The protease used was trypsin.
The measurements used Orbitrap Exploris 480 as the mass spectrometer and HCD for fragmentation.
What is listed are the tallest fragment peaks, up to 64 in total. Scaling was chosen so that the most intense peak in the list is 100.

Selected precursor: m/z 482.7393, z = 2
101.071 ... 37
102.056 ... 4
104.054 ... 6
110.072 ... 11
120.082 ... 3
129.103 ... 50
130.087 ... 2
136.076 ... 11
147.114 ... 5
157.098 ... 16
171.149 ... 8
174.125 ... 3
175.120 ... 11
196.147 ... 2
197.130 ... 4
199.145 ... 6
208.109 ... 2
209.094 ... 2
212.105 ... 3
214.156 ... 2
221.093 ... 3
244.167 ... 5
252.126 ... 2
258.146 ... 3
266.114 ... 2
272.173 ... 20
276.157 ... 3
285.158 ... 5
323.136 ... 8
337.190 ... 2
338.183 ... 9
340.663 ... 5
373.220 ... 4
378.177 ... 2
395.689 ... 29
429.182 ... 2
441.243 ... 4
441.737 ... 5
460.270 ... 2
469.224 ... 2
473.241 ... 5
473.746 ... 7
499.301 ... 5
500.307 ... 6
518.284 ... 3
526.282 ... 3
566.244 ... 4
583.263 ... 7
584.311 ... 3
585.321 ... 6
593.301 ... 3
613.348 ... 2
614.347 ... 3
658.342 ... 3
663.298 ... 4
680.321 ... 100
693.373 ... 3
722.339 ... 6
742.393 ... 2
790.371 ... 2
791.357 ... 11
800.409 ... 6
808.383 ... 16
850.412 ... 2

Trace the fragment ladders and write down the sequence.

The precursor ion at m/z 482.7393 carries charge 2+, so its neutral mass is 963.464 Da.

From the C-terminus, the y series, with water plus one proton (19.018) as its origin:
y1 175.120: +156.102 = R
y2 338.183: +163.063 = Y
y3 469.224: +131.041 = M
y4 583.263: +114.039 = N
y5 680.321: +97.058 = P
y6 808.383: +128.062 = Q
From the final y ion to the whole peptide (MH+): 156.09 = possibly R, or G + V

We read the b series from the N-terminus, starting from a proton (1.007):
b? 157.098: +156.091 = possibly R, or G + V
b? 285.158: +128.060 = Q

That gives (156.091 Da)QPNMYR; these steps do not settle the rest.

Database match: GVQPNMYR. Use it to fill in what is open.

Gap 156.091 -> GV (156.090)
The peptide's calculated mass is 963.460 Da.

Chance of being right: 99%
Matched peaks:
y1 +R 175.120
y2 +Y 338.183
y3 +M 469.224
y4 +N 583.263
y5 +P 680.321
y5^2 340.663
y6 +Q 808.383
b2 +GV 157.098
b3 +Q 285.158
y4-NH3 566.244
y5-NH3 663.298
y6-NH3 791.357
a2 129.103
int PN 212.105
imm. Q 101.071
imm. M 104.054
imm. Y 136.076